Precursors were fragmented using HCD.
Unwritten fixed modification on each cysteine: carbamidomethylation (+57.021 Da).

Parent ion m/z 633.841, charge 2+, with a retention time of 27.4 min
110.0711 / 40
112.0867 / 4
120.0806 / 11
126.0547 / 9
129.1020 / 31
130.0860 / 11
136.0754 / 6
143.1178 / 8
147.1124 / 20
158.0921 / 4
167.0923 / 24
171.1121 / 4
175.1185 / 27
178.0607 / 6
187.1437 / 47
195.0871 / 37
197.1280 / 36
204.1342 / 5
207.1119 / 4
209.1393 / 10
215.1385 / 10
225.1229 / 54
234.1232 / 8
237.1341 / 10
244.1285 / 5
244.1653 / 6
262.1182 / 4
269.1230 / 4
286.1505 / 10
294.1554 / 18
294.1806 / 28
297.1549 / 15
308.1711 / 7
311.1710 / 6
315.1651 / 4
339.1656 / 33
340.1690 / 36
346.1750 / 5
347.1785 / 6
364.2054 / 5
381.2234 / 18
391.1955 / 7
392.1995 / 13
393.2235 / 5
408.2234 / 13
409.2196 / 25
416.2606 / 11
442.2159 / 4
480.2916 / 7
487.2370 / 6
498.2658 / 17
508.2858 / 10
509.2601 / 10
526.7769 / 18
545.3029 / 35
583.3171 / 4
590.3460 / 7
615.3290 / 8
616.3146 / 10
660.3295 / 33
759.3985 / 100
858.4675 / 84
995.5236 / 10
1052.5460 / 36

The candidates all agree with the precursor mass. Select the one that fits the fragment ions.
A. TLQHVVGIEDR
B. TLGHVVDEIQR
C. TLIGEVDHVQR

B, which is TLGHVVDEIQR.

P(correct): 99%
Assigned peaks:
y6	759.3985
y7	858.4675
a2	187.1437
H immonium	110.0711
int GH	195.0871
b2-H2O	197.1280
y9	1052.5460
y4	545.3029
y5	660.3295
y1	175.1185
b4	409.2196
int GH-CO	167.0923
int GHV	294.1554
a4	381.2234
y9^2	526.7769
y8^2	498.2658
y3	416.2606
b5	508.2858
y2-NH3	286.1505
y8	995.5236
int HV	237.1341
b2	215.1385
int HV-CO	209.1393
int LG-CO	143.1178
int LGH	308.1711
a5	480.2916
a3	244.1653
int GHVV	393.2235
y10^2	583.3171
y1-NH3	158.0921
R-NH3 immonium	112.0867
int LG	171.1121